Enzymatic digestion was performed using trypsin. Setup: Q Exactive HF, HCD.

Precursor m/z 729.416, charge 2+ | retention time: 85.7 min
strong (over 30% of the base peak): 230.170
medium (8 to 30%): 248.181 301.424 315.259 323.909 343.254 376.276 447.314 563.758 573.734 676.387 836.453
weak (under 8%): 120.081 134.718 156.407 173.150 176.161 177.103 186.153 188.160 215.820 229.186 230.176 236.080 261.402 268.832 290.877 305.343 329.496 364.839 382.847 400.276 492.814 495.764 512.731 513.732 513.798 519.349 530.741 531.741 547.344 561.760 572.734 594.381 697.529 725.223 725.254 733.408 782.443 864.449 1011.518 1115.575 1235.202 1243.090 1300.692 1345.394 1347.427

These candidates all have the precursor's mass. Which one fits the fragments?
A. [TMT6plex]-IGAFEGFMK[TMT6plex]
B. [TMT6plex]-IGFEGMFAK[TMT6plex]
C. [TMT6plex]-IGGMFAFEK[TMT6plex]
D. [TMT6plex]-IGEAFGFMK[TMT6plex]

Which one? B, [TMT6plex]-IGFEGMFAK[TMT6plex].

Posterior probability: 99%
Explained peaks:
- 376.276: y1
- 447.314: y2
- 594.381: y3
- 782.443: y5
- 1115.575: y8
- 343.254: b1
- 400.276: b2
- 547.344: b3
- 676.387: b4
- 733.408: b5
- 864.449: b6
- 1011.518: b7
- 315.259: a1
- 519.349: a3
- 836.453: a6
- 120.081: imm F
- 230.170: tag ion